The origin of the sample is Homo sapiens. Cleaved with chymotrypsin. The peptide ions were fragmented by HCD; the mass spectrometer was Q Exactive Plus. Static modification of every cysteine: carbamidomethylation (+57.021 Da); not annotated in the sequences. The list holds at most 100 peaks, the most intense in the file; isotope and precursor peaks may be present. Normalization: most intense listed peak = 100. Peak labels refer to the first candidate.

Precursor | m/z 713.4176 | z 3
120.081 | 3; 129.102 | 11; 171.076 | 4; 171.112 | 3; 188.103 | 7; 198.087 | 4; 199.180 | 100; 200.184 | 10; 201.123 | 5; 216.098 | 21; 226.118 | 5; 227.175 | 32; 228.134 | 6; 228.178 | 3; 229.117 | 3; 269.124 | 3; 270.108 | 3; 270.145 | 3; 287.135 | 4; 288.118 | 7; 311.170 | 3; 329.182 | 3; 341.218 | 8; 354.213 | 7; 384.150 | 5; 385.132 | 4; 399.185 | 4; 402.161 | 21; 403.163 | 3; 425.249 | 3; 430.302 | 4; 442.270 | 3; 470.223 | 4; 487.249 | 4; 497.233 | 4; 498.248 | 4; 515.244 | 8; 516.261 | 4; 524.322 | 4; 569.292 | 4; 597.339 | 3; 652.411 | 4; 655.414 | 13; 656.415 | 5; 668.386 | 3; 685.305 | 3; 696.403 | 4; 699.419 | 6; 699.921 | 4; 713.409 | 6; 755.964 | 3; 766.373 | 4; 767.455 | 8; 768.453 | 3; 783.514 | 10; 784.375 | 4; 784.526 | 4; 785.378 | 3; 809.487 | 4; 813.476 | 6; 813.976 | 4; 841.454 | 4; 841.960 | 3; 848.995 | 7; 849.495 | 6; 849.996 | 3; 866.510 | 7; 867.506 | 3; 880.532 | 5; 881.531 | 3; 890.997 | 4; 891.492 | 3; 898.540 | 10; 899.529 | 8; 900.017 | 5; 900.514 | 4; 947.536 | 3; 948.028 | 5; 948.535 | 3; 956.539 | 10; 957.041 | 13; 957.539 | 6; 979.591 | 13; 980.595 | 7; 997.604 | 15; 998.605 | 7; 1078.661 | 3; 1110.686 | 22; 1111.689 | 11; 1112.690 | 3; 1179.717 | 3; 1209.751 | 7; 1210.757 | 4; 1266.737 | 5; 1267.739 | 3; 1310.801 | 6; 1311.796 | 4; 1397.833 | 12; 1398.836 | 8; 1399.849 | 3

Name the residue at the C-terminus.
Leucine or isoleucine (L/I).

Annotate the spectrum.
430.30: y4, 655.41: y6, 783.51: y7, 898.54: y8, 997.60: y9, 1110.69: y10, 1209.75: y11, 1310.80: y12, 1397.83: y13, 699.42: y13 2+, 755.96: y14 2+, 813.48: y15 2+, 849.00: y16 2+, 956.54: y18 2+, 227.18: b2, 341.22: b3, 442.27: b4, 880.53: y8-H2O, 979.59: y9-H2O, 891.00: y17-NH3 2+, 947.54: y18-H2O 2+, 948.03: y18-NH3 2+, 199.18: a2, 171.11: internal AV, 188.10: internal NT-CO, 198.09: internal NT-H2O, 201.12: internal IS, 216.10: internal NT, 226.12: internal PQ, 228.13: internal IN, 229.12: internal DI, 269.12: internal NTA-H2O, 270.11: internal TAD-H2O, 287.14: internal NTA, 288.12: internal TAD, 311.17: internal INT-H2O, 329.18: internal INT, 354.21: internal KPQ, 402.16: internal NTAD, 425.25: internal PQKA, 524.32: internal PQKAV, 200.18: a2 isotope, 228.18: b2 isotope, 403.16: internal NTAD isotope, 656.42: y6 isotope, 699.92: y13 2+ isotope, 813.98: y15 2+ isotope, 849.50: y16 2+ isotope, 850.00: y16 2+ 2nd isotope, 881.53: y8-H2O isotope, 891.49: y17-NH3 2+ isotope, 948.54: y18-NH3 2+ isotope, 957.04: y18 2+ isotope, 957.54: y18 2+ 2nd isotope, 980.60: y9-H2O isotope, 998.61: y9 isotope, 1111.69: y10 isotope, 1112.69: y10 2nd isotope, 1210.76: y11 isotope, 1311.80: y12 isotope, 1398.84: y13 isotope, 1399.85: y13 2nd isotope

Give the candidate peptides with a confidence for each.
IINTADISTVIVDKPQKAVL
Chance of being right: 0.99